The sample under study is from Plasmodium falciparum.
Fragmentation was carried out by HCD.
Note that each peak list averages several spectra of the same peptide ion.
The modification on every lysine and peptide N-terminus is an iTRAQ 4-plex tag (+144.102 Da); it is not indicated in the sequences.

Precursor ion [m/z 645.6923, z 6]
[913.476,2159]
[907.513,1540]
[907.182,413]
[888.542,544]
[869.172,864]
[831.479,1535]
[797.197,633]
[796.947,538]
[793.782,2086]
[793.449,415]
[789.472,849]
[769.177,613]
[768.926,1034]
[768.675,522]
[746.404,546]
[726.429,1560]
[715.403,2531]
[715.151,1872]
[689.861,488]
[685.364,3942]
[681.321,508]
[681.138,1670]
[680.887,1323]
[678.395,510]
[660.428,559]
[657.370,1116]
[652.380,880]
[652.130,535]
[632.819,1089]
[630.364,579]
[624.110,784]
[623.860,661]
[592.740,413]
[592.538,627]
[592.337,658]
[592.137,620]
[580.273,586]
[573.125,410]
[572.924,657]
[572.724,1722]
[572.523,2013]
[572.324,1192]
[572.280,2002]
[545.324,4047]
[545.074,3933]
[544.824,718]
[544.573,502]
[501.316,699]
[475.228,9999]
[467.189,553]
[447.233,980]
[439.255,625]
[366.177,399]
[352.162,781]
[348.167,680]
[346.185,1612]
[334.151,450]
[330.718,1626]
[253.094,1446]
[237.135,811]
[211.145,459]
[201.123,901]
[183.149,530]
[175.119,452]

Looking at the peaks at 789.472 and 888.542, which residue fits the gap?
The residue mass of valine (V) is 99.068, which matches the gap of 99.070.

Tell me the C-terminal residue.
R (arginine).

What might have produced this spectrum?
1) GSGEPLIDVHDLISDMIKKEEELVEVNKR [0.99]

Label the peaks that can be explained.
* 475.228 = b4
* 685.364 = b6
* 913.476 = b8
* 793.782 = y16+++
* 572.280 = b5
* 330.718 = y4++
* 346.185 = b3
* 726.429 = y14+++
* 907.513 = y19+++
* 831.479 = y17+++
* 253.094 = int(HD)
* 657.370 = a6
* 632.819 = b11++
* 447.233 = a4
* 201.123 = int(IS)
* 869.172 = y18+++
* 789.472 = y5
* 237.135 = int(VH)
* 352.162 = int(DVH)
* 501.316 = y7++
* 439.255 = int(PLID)
* 630.364 = y9++
* 660.428 = y4
* 467.189 = int(DVHD)
* 888.542 = y6
* 183.149 = int(PL-CO)
* 211.145 = int(PL)
* 175.119 = y1
* 366.177 = int(HDL)

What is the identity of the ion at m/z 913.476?
The peak at m/z 913.476 comes from b8, that is, the first 8 residues (GSGEPLID), charge 1+.

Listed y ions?
y1, y4, y5, y6, y7, y9, y14, y16, y17, y18 and y19.

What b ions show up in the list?
b3, b4, b5, b6, b8 and b11.